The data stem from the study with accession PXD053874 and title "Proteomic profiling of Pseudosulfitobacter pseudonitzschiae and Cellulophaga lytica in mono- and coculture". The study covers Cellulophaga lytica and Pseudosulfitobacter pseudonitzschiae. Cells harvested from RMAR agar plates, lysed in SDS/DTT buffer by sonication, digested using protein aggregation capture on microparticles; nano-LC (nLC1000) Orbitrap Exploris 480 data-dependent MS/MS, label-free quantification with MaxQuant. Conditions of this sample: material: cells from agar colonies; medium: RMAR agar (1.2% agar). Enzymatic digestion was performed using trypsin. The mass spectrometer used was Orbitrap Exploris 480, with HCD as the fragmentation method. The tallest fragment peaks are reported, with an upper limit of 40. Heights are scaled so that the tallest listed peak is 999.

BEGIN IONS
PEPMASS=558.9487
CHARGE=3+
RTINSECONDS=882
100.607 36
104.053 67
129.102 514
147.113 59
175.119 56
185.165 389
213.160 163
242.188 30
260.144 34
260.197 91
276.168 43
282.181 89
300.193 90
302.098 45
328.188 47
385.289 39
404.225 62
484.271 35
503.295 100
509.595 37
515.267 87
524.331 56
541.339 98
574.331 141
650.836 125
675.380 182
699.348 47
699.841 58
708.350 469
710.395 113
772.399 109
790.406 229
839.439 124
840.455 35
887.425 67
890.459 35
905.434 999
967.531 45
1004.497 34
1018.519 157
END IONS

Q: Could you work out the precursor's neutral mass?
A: Neutral mass = 3 × (m/z − 1.00728) = 1673.824 Da.

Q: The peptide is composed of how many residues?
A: 14 residues long.

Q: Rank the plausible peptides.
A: MKN[Deamidated]GEFKEGEHVLR
How sure: 0.99
Alternative assignments: none found

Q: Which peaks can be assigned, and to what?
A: 708.350 = y12^2, 650.836 = y11^2, 839.439 = y7, 710.395 = y6, 772.399 = y13^2, 515.267 = y13^3, 104.053 = immonium M, 699.841 = y12-17^2, 175.119 = y1, 524.331 = y4, 699.348 = y12-18^2, 302.098 = internal N[Deamidated]GE, 967.531 = y8, 484.271 = y8^2, 260.144 = b2